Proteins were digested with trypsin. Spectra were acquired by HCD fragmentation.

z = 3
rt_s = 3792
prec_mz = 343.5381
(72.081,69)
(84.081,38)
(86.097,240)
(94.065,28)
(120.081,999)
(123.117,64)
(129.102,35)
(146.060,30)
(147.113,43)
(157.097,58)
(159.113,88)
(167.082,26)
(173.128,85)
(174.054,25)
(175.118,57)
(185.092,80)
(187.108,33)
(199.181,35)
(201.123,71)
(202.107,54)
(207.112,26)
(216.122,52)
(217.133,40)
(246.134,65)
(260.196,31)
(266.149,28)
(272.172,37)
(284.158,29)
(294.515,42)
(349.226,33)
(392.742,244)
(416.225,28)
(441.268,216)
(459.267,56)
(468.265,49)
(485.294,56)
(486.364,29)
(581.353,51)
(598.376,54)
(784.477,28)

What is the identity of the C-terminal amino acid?
R, that is, arginine.

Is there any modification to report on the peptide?
No, nothing to report.

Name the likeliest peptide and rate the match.
FPSVIGRPR (firm, 99%)

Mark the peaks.
120.081 [immonium F] | 392.742 [y7++] | 86.097 [immonium L/I] | 441.268 [y8++] | 159.113 [internal SV-CO] | 185.092 [internal PS] | 72.081 [immonium V] | 157.097 [internal PS-CO] | 175.118 [y1] | 485.294 [y4] | 598.376 [y5] | 581.353 [y5-NH3] | 468.265 [y4-NH3] | 294.515 [y8+++] | 217.133 [a2] | 272.172 [y2] | 349.226 [y6++] | 187.108 [internal SV] | 284.158 [internal PSV] | 784.477 [y7] | 266.149 [internal PSV-H2O] | 167.082 [internal PS-H2O]